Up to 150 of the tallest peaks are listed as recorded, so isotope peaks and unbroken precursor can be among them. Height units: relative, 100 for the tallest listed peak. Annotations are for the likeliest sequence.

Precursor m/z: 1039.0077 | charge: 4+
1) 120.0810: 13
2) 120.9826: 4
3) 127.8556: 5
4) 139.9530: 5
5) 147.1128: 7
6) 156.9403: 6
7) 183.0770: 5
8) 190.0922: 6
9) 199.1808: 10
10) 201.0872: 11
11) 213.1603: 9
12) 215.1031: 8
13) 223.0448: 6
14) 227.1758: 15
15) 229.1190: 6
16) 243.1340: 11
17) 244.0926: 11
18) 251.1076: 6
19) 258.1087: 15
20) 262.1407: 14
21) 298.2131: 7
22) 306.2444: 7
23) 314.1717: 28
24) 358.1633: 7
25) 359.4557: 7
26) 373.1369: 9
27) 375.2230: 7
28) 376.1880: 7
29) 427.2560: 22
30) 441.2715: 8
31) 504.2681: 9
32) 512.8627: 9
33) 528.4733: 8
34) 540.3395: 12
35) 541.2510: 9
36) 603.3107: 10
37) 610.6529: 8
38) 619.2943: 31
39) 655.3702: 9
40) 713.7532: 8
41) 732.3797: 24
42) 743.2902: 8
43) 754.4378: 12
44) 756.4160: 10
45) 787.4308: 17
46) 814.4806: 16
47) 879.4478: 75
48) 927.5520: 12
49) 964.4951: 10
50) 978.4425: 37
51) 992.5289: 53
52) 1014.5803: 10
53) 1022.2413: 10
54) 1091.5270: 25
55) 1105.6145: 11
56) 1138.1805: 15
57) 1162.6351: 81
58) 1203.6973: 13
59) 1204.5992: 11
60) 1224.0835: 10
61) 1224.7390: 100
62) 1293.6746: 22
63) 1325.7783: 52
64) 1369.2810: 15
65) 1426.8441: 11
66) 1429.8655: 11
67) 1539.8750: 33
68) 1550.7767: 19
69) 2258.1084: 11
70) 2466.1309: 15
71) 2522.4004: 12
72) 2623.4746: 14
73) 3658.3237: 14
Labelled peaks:
147.1128: y1 +K
262.1407: y2 +D
375.2230: y3 +I
504.2681: y4 +E
619.2943: y5 +D
732.3797: y6 +I
879.4478: y7 +F
992.5289: y8 +I
1105.6145: y9 +I
1162.6351: y10 +G
1293.6746: y11 +M
1550.7767: y13 +EQ
227.1758: b2 +IL
298.2131: b3 +A
978.4425: b9
1091.5270: b10 +L
199.1808: a2
314.1717: internal EAL
358.1633: internal DEL
373.1369: internal DQE
376.1880: internal FID
427.2560: internal ALEL
120.0810: F immonium
Hits:
* ILADSYADELIDQESANQEALELAEQMGIIFIDEIDK, probable
PTMs: none; Formula: C181H286N42O67S; Error: +0.8 ppm; Bond coverage: 16 of 36; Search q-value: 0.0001; Protein: ATP-dependent protease ATPase subunit HslU (hslU, P63796); Protein positions: 248-284; Protein's organism: Staphylococcus aureus; Neutral mass: 4152.002 Da

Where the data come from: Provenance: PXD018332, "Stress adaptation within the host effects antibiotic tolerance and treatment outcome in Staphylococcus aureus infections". The analysed material came from Staphylococcus aureus. Conditions of this sample: extract: insoluble protein fraction, trypsin digest. Peptides were produced with trypsin as the protease. Acquisition was done on Q Exactive.